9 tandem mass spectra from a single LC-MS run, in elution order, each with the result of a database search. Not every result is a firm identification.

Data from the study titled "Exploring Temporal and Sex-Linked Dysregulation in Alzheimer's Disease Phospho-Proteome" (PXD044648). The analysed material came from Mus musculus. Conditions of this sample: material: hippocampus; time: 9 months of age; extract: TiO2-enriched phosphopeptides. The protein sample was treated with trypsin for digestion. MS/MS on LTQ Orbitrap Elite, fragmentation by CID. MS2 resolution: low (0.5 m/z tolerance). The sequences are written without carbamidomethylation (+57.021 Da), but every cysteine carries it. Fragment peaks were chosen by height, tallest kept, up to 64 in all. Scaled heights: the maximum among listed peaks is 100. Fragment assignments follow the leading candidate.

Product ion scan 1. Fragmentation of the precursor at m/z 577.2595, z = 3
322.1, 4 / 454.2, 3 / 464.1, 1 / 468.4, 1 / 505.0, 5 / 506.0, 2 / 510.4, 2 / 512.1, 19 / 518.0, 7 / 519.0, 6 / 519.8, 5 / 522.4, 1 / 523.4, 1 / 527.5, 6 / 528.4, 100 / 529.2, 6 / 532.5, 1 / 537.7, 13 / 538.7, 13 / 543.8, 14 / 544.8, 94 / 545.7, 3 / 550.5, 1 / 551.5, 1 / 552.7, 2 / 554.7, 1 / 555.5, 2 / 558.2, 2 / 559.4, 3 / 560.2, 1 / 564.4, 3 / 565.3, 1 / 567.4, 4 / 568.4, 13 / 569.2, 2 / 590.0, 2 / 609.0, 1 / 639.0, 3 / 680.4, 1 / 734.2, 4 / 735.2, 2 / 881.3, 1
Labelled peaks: -
Putative peptide: unidentified

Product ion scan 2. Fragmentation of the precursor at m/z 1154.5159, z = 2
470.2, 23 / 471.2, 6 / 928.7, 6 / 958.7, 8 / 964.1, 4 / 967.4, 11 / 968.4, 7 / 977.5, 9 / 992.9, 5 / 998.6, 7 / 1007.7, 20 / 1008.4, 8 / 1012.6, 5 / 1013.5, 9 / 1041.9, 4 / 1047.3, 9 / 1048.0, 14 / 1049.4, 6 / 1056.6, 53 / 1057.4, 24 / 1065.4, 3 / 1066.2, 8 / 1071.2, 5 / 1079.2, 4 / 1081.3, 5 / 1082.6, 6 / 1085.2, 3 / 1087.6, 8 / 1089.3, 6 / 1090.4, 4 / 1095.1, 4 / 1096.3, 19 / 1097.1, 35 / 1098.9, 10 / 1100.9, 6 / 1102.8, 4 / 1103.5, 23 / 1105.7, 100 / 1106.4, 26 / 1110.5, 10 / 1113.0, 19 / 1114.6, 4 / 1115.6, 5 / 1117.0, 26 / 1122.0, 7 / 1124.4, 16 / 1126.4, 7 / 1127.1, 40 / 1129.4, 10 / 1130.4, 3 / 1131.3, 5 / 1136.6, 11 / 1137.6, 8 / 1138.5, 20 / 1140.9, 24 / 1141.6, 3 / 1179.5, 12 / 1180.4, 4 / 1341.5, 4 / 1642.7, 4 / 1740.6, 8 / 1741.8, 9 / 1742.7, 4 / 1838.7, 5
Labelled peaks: 470.2 (y4), 471.2 (y4 iso1), 964.1 (y18-H3PO4++), 967.4 (y8), 968.4 (y8 iso1), 977.5 (y17++), 1007.7 (y19-H3PO4++), 1056.6 (y19++), 1065.4 (y9-NH3), 1082.6 (y9), 1105.7 (precursor-H3PO4++), 1129.4 (b11), 1130.4 (b11 iso1), 1179.5 (y10), 1341.5 (b13), 1740.6 (b17-H3PO4), 1741.8 (b17-H3PO4 iso1)
Putative peptide: VPSAPGQES[Phospho]PVPDTKST[Phospho]PPTR, probability 0.60; alternatively VPSAPGQES[Phospho]PVPDTKS[Phospho]TPPTR, probability 0.25; alternatively VPSAPGQES[Phospho]PVPDT[Phospho]KSTPPTR, probability 0.15
These differ only in where the modification sits.
Organism: Mus musculus

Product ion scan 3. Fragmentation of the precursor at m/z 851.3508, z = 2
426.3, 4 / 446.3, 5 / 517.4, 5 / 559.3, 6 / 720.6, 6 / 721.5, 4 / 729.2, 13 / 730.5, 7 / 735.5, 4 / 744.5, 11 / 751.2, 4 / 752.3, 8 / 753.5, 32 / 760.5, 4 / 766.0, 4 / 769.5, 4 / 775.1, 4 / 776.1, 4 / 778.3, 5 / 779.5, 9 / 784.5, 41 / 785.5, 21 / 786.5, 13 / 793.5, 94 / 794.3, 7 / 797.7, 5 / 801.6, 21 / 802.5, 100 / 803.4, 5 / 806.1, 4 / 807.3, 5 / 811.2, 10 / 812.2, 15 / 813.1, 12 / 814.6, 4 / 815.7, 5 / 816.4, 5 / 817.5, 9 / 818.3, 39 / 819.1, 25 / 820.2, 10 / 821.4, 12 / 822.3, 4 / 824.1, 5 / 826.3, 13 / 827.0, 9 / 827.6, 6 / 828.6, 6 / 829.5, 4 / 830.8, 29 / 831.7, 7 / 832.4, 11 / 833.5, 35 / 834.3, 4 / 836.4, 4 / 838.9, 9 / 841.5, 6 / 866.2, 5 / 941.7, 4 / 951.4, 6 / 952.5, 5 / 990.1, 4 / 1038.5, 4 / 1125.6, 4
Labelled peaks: 446.3 (y4), 559.3 (y5), 751.2 (b7), 779.5 (y14++), 784.5 (y8), 785.5 (y8 iso1), 802.5 (precursor-H3PO4++), 951.4 (y9), 1038.5 (y10), 1125.6 (y11)
Putative peptide: GSHS[Phospho]QSSS[Phospho]PGALTLGR, probability 0.70; alternatively GS[Phospho]HSQSSS[Phospho]PGALTLGR, probability 0.10; alternatively GSHSQS[Phospho]SS[Phospho]PGALTLGR, probability 0.10
These differ only in where the modification sits.
Organism: Mus musculus

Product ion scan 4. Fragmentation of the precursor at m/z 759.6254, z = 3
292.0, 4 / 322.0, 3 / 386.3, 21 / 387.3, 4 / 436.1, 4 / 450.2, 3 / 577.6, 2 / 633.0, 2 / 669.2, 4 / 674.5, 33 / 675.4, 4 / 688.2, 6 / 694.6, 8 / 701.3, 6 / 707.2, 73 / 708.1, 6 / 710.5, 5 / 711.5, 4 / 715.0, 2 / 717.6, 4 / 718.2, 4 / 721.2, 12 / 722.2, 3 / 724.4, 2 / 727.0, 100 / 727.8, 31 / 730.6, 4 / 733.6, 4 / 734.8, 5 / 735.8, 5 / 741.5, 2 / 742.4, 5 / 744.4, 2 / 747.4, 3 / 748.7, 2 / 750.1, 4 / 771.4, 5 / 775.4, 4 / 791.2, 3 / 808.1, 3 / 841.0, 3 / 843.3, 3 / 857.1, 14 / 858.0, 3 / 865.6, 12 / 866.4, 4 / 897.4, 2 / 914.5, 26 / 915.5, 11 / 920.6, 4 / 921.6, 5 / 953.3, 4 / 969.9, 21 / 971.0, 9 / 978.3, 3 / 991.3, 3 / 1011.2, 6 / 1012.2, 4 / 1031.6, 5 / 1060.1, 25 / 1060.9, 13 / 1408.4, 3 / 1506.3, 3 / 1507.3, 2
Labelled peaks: 322.0 (b3), 386.3 (y6++), 450.2 (b4), 674.5 (y5), 675.4 (y5 iso1), 707.2 (y16+++), 727.0 (precursor-H3PO4+++), 771.4 (y6), 775.4 (y12++), 808.1 (y13-H3PO4++), 843.3 (b7), 857.1 (y13++), 865.6 (y14-H3PO4++), 914.5 (y14++), 1011.2 (y16-H3PO4++), 1060.1 (y16++), 1408.4 (b12-H3PO4), 1506.3 (b12), 1507.3 (b12 iso1)
Putative peptide: SAYQDYDS[Phospho]DS[Phospho]DVPEELKR, probability 0.99
Modified residues: phosphorylation on S8 and phosphorylation on S10
Theoretical neutral mass: 2275.8559 Da
Cleavages seen: 8 of 17
Organism: Mus musculus

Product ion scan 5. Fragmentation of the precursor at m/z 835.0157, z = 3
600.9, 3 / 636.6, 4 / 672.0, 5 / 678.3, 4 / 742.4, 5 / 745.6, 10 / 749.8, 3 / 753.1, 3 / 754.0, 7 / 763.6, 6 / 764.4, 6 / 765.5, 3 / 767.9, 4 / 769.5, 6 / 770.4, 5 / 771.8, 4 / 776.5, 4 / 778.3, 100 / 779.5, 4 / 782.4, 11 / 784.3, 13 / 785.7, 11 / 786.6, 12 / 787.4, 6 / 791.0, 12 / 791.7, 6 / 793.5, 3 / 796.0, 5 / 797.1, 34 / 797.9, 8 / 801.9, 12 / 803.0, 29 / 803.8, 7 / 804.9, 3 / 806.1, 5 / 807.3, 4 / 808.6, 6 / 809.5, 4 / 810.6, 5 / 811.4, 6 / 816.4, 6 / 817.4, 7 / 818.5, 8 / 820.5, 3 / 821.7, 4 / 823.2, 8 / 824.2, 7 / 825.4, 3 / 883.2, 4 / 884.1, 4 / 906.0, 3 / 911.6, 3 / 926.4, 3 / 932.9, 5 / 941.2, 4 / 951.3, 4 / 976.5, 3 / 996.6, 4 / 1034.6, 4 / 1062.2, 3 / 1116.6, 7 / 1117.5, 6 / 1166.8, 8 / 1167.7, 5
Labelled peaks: -
Putative peptide: not identified

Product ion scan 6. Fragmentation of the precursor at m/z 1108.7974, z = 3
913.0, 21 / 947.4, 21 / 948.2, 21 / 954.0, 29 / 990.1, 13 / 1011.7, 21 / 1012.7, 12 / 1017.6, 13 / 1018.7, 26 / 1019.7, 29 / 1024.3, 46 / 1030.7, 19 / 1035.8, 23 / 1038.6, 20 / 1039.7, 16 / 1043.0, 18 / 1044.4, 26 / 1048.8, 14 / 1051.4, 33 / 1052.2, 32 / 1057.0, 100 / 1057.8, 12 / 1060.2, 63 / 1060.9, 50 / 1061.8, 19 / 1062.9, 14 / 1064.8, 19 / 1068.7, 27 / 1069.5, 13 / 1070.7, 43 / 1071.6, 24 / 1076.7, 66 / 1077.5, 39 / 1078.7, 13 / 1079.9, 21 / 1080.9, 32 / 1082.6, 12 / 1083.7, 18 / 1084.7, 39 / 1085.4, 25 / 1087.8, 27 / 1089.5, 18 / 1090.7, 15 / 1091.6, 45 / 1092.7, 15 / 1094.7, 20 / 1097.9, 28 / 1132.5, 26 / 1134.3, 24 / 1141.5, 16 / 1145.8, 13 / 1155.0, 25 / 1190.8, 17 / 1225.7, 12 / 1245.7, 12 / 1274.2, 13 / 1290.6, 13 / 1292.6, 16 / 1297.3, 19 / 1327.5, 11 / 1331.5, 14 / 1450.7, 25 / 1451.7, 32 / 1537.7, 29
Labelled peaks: -
Putative peptide: unknown

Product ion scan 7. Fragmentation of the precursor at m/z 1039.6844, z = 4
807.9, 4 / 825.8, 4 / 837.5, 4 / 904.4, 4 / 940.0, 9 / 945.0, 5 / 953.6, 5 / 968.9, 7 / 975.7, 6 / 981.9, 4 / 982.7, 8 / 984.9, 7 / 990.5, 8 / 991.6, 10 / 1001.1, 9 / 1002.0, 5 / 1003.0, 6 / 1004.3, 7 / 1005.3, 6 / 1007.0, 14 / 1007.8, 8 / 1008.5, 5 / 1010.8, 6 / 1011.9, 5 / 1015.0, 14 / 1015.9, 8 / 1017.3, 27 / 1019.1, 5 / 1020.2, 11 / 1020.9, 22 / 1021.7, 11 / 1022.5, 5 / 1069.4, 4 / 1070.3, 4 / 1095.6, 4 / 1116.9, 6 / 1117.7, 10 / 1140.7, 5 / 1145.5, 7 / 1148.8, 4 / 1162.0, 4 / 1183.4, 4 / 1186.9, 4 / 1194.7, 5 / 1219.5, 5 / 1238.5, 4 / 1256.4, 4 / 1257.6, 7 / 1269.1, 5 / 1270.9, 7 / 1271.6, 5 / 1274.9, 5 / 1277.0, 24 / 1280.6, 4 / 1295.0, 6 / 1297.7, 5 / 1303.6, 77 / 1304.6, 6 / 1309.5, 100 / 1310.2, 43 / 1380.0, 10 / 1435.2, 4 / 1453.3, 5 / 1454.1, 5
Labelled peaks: -
Putative peptide: none found

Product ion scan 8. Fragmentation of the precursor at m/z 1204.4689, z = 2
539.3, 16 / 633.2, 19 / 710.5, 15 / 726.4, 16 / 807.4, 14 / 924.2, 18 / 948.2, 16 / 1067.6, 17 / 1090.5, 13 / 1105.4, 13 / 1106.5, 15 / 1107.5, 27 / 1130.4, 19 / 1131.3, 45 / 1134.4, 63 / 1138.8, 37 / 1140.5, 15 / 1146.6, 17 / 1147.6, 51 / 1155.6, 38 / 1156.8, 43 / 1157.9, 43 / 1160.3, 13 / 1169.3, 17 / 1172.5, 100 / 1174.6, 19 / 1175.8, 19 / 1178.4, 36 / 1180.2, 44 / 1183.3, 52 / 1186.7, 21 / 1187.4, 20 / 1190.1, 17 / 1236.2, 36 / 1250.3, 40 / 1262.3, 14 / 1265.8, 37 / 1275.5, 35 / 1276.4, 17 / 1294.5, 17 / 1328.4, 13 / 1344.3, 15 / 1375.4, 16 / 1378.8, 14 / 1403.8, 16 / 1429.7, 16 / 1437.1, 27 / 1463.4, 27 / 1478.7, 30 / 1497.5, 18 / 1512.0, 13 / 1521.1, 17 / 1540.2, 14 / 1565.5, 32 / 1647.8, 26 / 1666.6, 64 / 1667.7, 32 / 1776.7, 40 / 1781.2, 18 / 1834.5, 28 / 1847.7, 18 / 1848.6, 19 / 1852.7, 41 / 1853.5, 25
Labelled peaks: -
Putative peptide: unassigned

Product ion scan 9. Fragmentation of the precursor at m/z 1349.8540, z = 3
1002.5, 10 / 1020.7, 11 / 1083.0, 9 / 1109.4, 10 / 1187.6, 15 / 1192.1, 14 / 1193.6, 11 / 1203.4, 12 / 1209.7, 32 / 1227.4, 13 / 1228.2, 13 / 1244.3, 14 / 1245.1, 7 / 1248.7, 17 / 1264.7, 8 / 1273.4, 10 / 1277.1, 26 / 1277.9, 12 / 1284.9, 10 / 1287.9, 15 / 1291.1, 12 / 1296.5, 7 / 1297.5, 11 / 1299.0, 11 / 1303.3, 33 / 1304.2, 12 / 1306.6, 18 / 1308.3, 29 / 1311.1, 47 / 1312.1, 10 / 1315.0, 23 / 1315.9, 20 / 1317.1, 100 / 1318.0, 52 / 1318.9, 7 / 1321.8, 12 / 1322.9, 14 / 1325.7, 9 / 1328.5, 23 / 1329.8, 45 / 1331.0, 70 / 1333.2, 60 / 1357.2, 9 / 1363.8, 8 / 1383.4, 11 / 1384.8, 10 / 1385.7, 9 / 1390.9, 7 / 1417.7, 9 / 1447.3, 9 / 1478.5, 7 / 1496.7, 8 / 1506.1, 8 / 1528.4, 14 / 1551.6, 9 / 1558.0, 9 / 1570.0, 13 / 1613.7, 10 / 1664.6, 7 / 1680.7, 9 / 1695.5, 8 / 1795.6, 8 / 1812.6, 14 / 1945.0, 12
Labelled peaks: -
Putative peptide: no reliable match